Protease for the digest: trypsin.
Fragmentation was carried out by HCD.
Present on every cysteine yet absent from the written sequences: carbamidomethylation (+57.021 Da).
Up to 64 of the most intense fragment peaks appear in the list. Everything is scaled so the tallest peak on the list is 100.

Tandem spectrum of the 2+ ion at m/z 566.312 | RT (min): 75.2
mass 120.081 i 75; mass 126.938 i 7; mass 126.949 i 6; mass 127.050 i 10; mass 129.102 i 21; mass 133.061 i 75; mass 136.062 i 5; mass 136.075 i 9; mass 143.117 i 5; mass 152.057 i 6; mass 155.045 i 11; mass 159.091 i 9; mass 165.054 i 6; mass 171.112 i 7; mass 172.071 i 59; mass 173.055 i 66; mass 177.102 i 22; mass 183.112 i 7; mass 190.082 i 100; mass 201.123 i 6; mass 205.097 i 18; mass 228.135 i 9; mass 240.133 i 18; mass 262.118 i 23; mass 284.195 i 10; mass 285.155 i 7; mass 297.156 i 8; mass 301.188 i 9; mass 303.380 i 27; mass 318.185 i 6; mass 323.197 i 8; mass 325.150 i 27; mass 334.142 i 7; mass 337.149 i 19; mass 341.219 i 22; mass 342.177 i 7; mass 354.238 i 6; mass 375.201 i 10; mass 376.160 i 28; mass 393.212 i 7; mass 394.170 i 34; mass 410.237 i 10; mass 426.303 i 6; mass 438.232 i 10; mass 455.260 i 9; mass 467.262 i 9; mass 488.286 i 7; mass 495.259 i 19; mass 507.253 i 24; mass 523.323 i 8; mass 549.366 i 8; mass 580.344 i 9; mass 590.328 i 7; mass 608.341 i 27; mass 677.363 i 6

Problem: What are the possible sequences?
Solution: {"GNLGLGLIGFGN": 0.99}

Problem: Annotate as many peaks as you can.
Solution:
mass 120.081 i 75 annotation imm F; mass 126.938 i 7 annotation n/a; mass 126.949 i 6 annotation n/a; mass 127.050 i 10 annotation n/a; mass 129.102 i 21 annotation n/a; mass 133.061 i 75 annotation y1; mass 136.062 i 5 annotation n/a; mass 136.075 i 9 annotation n/a; mass 143.117 i 5 annotation internal LG-CO; mass 152.057 i 6 annotation n/a; mass 155.045 i 11 annotation b2-NH3; mass 159.091 i 9 annotation n/a; mass 165.054 i 6 annotation n/a; mass 171.112 i 7 annotation internal LG; mass 172.071 i 59 annotation b2; mass 173.055 i 66 annotation y2-NH3; mass 177.102 i 22 annotation internal GF-CO; mass 183.112 i 7 annotation n/a; mass 190.082 i 100 annotation y2; mass 201.123 i 6 annotation n/a; mass 205.097 i 18 annotation internal GF; mass 228.135 i 9 annotation internal NL; mass 240.133 i 18 annotation n/a; mass 262.118 i 23 annotation internal GFG; mass 284.195 i 10 annotation internal LGL; mass 285.155 i 7 annotation b3; mass 297.156 i 8 annotation n/a; mass 301.188 i 9 annotation n/a; mass 303.380 i 27 annotation n/a; mass 318.185 i 6 annotation n/a; mass 323.197 i 8 annotation n/a; mass 325.150 i 27 annotation b4-NH3; mass 334.142 i 7 annotation n/a; mass 337.149 i 19 annotation y3; mass 341.219 i 22 annotation internal LGLG; mass 342.177 i 7 annotation b4; mass 354.238 i 6 annotation n/a; mass 375.201 i 10 annotation internal IGFG; mass 376.160 i 28 annotation y4-H2O; mass 393.212 i 7 annotation n/a; mass 394.170 i 34 annotation y4; mass 410.237 i 10 annotation n/a; mass 426.303 i 6 annotation n/a; mass 438.232 i 10 annotation b5-NH3; mass 455.260 i 9 annotation b5; mass 467.262 i 9 annotation n/a; mass 488.286 i 7 annotation n/a; mass 495.259 i 19 annotation b6-NH3; mass 507.253 i 24 annotation y5; mass 523.323 i 8 annotation n/a; mass 549.366 i 8 annotation n/a; mass 580.344 i 9 annotation n/a; mass 590.328 i 7 annotation n/a; mass 608.341 i 27 annotation b7-NH3; mass 677.363 i 6 annotation y7

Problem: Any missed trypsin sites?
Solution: No, none.

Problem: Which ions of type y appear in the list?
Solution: y1, y2, y3, y4, y5 and y7.